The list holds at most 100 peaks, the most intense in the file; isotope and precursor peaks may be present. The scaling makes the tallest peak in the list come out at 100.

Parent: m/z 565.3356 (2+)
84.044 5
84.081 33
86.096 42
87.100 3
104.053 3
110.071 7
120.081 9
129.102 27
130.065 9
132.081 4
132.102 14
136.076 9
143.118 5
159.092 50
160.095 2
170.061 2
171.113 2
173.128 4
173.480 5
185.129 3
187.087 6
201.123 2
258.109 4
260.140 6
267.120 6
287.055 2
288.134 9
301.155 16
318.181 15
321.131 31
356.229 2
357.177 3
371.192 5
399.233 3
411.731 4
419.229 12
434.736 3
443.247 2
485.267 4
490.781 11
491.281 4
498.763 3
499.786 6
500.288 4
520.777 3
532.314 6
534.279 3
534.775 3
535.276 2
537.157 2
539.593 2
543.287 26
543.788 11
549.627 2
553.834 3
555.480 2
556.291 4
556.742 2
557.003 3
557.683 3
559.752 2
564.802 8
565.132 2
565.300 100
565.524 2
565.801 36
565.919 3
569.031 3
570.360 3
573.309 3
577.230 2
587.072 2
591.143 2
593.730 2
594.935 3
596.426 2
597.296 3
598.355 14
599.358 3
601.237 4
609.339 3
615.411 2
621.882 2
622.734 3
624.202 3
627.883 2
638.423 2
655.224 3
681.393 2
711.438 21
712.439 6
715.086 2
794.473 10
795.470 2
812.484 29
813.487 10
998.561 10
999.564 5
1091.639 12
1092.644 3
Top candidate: KVQEIITWL [confident, 99%]
Modified residues: none
Chemical formula: C54H88N12O14
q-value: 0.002
Protein match: 5'-3' exoribonuclease 1 (XRN1, Q8IZH2)
Measured neutral mass: 1128.657 Da
Stretches of unproven order: K1-Q3
Annotated peaks: 84.044 (imm. E-18); 84.081 (imm. K-17); 86.096 (imm. L/I); 87.100 (imm. L/I isotope); 132.102 (y1); 159.092 (imm. W); 160.095 (imm. W isotope); 318.181 (y2); 356.229 (b3); 357.177 (int. VQE); 371.192 (int. QEI); 419.229 (y3); 485.267 (b4); 490.781 (b8-18^2+); 491.281 (b8-18^2+ isotope); 499.786 (b8^2+); 500.288 (b8^2+ isotope); 532.314 (y4); 570.360 (a5); 598.355 (b5); 599.358 (b5 isotope); 711.438 (b6); 712.439 (b6 isotope); 794.473 (b7-18); 795.470 (b7-18 isotope); 812.484 (b7); 813.487 (b7 isotope); 998.561 (b8); 999.564 (b8 isotope)

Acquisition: This one is from Homo sapiens. Sample details: run type: fraction series; strain: SK-N-MC expressing HLA-A*02:01; material: cells; health: Ewing sarcoma; treatment: interferon gamma; dose: 100 IU/mL; time: 24 h; extract: HLA class I peptides (bb7.2 immunoprecipitation); fraction: 6. Peptides analyzed as is, no protease digest. Spectra from Orbitrap Fusion, fragmentation method HCD.